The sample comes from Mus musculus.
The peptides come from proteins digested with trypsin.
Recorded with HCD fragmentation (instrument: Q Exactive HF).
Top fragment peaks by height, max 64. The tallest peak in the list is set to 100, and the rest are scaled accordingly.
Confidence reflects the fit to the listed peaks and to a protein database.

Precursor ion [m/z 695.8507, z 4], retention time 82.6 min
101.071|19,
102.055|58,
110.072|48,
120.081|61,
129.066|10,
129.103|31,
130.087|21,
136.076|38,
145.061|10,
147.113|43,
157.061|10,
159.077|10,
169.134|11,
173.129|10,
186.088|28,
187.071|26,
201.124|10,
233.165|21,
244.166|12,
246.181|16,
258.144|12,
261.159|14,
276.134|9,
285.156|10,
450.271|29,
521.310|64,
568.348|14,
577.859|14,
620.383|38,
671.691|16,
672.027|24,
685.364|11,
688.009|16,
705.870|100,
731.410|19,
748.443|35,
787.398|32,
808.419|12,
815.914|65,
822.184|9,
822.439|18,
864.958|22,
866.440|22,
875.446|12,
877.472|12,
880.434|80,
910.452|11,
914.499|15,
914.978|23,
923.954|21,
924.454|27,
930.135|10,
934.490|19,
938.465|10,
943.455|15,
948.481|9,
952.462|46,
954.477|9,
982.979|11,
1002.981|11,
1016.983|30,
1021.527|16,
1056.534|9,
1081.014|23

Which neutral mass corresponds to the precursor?
Subtract 1.00728 from the m/z and multiply the result by 4: 2779.374 Da.

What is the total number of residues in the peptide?
A total of 24 residues.

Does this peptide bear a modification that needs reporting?
No, nothing to report.

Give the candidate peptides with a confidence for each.
  MEVQRRPWLVDYGESGEQVAGFVK (near certain)

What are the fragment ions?
147.113 y(1) +K | 246.181 y(2) +V | 450.271 y(4) +GF | 521.310 y(5) +A | 261.159 y(5)^2+ | 620.383 y(6) +V | 748.443 y(7) +Q | 877.472 y(8) +E | 934.490 y(9) +G | 1021.527 y(10) +S | 705.870 b(11)^2+ | 787.398 b(12)^2+ +Y | 815.914 b(13)^2+ +G | 880.434 b(14)^2+ +E | 923.954 b(15)^2+ +S | 952.462 b(16)^2+ +G | 1016.983 b(17)^2+ +E | 1081.014 b(18)^2+ +Q | 129.103 y(1)-H2O | 130.087 y(1)-NH3 | 731.410 y(7)-NH3 | 943.455 b(16)-H2O^2+ | 129.066 AG internal | 145.061 SG internal | 159.077 GE-CO internal | 187.071 GE internal | 276.134 AGF internal | 101.071 Imm-Q | 102.055 Imm-E | 120.081 Imm-F | 136.076 Imm-Y | 924.454 b(15)^2+ M+1

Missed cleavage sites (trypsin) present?
1 found, after R5.

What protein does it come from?
Lysosomal protective protein (Ctsa, P16675), residues 413 to 436.

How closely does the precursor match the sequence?
Expected m/z 695.8511; deviation -0.5 ppm.

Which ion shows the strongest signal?
The peak at m/z 705.870 is the ion b(11)^2+, which here means the first 11 residues (MEVQRRPWLVD), charge 2+.